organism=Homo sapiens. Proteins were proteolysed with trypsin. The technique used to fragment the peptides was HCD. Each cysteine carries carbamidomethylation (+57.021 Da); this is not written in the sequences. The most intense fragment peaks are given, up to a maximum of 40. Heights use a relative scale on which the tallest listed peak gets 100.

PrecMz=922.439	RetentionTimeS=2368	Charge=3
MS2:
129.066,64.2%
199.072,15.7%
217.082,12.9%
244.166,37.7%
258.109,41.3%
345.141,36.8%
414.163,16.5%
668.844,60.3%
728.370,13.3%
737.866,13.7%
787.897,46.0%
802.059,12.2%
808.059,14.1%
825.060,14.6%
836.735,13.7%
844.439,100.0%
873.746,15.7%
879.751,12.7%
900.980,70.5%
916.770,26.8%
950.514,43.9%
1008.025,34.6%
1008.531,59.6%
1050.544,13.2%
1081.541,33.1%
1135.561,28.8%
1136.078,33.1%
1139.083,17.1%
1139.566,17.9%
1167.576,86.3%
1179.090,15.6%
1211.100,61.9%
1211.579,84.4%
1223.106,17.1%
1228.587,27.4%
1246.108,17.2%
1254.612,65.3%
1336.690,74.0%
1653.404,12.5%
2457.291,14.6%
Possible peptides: {"GAESSGDM[Oxidation]DVLLTHPSFTSESTKQPK": "90%"}
Modified residues: oxidation on M8 | Molecular formula: C116H185N31O45S | Intensity explained: 77% | From protein: DNA polymerase beta (POLB, P06746) | Protein positions: 184-209 | Protein's organism: Homo sapiens | Stretches of unproven order: G1-A2, G6-D7, T13-H14, P15-Q24, P25-K26
Identified fragments: 844.44 y15++ | 1167.58 y21++ | 1336.69 y12+ | 900.98 y16++ | 1254.61 y23++ | 129.07 b2+ | 1211.10 y22++ | 668.84 y12++ | 1008.53 y18++ M+1 | 787.90 y14++ | 950.51 y17++ | 258.11 b3+ | 244.17 y2+ | 345.14 b4+ | 1008.03 y18++ | 1081.54 y19++ | 1135.56 y10-NH3+ | 916.77 prec-NH3+++ | 414.16 b5-H2O+ | 199.07 internal ES-H2O | 1179.09 y22-CH4SO++ | 836.74 y23+++ | 728.37 y13-H2O++ | 217.08 internal ES | 879.75 y24+++